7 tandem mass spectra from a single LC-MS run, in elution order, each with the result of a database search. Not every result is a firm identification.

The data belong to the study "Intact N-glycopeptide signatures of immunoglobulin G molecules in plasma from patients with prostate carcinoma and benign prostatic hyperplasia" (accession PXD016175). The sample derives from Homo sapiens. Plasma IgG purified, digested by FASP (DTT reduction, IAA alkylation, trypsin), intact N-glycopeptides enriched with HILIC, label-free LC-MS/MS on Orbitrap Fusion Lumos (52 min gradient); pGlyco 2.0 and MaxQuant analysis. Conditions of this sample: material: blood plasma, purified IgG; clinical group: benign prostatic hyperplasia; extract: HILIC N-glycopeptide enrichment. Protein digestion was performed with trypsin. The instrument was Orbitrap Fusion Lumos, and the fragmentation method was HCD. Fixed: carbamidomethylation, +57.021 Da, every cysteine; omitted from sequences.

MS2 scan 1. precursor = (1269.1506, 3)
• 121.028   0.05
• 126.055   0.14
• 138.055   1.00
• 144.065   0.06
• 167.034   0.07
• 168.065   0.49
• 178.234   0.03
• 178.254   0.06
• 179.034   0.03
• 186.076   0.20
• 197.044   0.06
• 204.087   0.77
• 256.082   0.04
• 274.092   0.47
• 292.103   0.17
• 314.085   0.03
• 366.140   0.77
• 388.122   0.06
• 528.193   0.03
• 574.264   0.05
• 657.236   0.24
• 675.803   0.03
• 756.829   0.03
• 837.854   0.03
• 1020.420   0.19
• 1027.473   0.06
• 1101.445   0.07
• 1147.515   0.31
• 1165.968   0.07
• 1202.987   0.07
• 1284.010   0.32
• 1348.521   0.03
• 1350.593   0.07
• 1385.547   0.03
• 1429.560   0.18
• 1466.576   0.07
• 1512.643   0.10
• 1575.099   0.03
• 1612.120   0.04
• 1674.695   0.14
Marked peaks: no ion series assigned
Suggested sequence: unknown

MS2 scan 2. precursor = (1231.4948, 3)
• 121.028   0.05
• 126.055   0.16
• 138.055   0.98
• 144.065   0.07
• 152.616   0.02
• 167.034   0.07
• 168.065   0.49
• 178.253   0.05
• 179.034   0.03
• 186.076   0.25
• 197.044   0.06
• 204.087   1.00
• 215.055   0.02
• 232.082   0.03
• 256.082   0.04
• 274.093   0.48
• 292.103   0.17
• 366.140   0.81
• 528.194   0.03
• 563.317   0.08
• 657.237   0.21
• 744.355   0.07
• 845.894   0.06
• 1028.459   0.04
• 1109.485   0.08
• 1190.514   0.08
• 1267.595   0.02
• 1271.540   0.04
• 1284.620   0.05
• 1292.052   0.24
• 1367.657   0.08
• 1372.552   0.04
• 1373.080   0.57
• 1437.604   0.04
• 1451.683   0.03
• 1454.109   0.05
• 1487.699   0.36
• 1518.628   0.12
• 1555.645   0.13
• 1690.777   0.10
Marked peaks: no ion series assigned
Suggested sequence: no reliable match

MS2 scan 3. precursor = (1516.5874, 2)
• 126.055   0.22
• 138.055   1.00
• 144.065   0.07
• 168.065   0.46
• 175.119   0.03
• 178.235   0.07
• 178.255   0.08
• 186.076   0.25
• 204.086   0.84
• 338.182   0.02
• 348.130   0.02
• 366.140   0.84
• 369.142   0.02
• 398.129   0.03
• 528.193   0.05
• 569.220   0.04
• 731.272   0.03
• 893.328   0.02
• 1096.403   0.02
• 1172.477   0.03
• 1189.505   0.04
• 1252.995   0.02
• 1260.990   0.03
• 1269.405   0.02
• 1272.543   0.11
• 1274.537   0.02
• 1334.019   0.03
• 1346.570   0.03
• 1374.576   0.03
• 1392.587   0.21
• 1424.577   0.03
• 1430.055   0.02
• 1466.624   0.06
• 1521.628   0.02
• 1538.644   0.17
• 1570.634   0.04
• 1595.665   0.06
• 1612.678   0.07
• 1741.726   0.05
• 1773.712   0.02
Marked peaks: no ion series assigned
Suggested sequence: no confident match

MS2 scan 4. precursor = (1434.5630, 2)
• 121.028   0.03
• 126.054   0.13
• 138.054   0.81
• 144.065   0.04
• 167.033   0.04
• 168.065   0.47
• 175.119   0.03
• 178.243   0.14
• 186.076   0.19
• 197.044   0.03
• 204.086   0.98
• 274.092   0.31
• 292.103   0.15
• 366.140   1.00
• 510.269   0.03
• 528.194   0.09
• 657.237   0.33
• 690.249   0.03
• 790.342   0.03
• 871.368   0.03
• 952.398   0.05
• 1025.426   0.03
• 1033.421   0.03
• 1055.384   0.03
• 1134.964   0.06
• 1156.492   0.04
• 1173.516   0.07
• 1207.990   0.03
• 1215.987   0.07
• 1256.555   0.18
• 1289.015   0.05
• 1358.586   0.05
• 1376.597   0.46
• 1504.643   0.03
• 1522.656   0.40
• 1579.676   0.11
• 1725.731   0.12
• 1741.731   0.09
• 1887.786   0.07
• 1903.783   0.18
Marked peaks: ox HexNAc fragment 138.054, ox HexNAc fragment 144.065, ox HexNAc-2H2O 168.065, y1+ 175.119, ox HexNAc-H2O 186.076, ox HexNAc 204.086, ox NeuAc-H2O 274.092, ox NeuAc 292.103, ox HexHexNAc 366.140, y4+ 510.269, ox Hex2HexNAc 528.194, ox HexHexNAcNeuAc 657.237, Y2++ 790.342, Y3++ 871.368, Y4++ 952.398, Y5++ 1033.421, Y0+ 1173.516, Y1+ 1376.597, Y1+Fuc+ 1522.656, Y2+ 1579.676, Y2+Fuc+ 1725.731, Y3+ 1741.731, Y4+ 1903.783
Suggested sequence: EEQYN[Glycan:HexNAc3Hex4Fuc1NeuAc1]STFR (strong, 90%)
Precursor mass error: -0.4 ppm
Species: Homo sapiens

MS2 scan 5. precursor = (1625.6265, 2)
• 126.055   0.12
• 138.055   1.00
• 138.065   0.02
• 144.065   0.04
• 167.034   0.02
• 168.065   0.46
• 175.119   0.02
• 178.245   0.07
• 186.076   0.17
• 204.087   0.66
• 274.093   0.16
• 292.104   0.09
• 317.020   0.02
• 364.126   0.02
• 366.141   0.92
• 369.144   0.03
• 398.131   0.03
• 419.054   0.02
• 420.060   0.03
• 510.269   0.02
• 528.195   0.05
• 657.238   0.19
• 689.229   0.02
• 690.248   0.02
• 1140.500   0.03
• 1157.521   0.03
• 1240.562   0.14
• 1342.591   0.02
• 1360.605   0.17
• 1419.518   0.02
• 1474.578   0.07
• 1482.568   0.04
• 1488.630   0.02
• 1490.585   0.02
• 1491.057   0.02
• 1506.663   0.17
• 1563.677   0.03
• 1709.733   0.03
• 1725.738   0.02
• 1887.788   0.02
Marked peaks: ox HexNAc fragment 138.055, ox HexNAc fragment 144.065, ox HexNAc-2H2O 168.065, y1+ 175.119, ox HexNAc-H2O 186.076, ox HexNAc 204.087, ox HexHexNAc 366.141, b3-H2O+ 369.144, y4+ 510.269, ox Hex2HexNAc 528.195, Y0+ 1157.521, Y1+ 1360.605, Y1+Fuc+ 1506.663, Y2+ 1563.677, Y2+Fuc+ 1709.733, Y3+ 1725.738, Y4+ 1887.788
Suggested sequence: EEQFNSTFR with an N-glycan of about 2093 Da, composition not settled (strong, 90%)

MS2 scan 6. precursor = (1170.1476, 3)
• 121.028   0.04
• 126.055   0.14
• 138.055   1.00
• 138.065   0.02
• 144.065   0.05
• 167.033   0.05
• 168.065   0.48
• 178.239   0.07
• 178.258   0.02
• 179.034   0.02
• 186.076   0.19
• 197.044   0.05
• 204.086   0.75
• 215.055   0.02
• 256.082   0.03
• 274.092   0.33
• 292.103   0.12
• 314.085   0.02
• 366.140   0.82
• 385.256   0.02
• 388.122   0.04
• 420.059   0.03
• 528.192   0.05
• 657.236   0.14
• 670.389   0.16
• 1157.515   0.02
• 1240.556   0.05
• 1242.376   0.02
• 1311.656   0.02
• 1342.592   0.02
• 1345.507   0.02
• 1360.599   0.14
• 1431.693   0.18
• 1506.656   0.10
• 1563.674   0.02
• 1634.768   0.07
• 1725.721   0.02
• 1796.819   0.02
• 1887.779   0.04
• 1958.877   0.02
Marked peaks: ox HexNAc fragment 138.055, ox HexNAc fragment 144.065, ox HexNAc-2H2O 168.065, ox HexNAc-H2O 186.076, ox HexNAc 204.086, ox NeuAc-H2O 274.092, ox NeuAc 292.103, ox HexHexNAc 366.140, y3+ 385.256, ox Hex2HexNAc 528.192, ox HexHexNAcNeuAc 657.236, y6+ 670.389, Y1+ 1431.693, Y2+ 1634.768, Y3+ 1796.819, Y4+ 1958.877
Suggested sequence: EN[Glycan:HexNAc5Hex6NeuAc1]ISDPTSPLR via the M+1 peak (strong, 90%)
Species: Homo sapiens

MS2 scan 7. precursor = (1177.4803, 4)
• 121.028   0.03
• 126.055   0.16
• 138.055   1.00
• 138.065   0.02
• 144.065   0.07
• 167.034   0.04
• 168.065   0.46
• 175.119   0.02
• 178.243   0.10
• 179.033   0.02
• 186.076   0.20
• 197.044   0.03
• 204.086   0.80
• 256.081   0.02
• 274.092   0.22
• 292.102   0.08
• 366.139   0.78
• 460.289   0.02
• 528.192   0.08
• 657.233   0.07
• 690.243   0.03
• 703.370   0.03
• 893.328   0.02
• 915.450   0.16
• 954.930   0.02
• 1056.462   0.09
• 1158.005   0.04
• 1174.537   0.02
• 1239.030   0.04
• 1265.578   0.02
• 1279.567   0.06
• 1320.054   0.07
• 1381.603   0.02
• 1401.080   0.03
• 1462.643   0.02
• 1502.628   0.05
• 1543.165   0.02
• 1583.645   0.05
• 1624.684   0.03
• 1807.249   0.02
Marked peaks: ox HexNAc fragment 138.055, ox HexNAc fragment 144.065, ox HexNAc-2H2O 168.065, y1+ 175.119, ox HexNAc-H2O 186.076, ox HexNAc 204.086, ox NeuAc-H2O 274.092, ox NeuAc 292.102, ox HexHexNAc 366.139, y4+ 460.289, ox Hex2HexNAc 528.192, ox HexHexNAcNeuAc 657.233, y6+ 703.370, y8+ 915.450, y10+ 1174.537, Y1++ 1279.567, Y4++ 1543.165
Suggested sequence: GLTFQQNASSM[Oxidation]CVPDQDTAIR plus an N-glycan near 2352 Da; its composition is open (strong, 90%)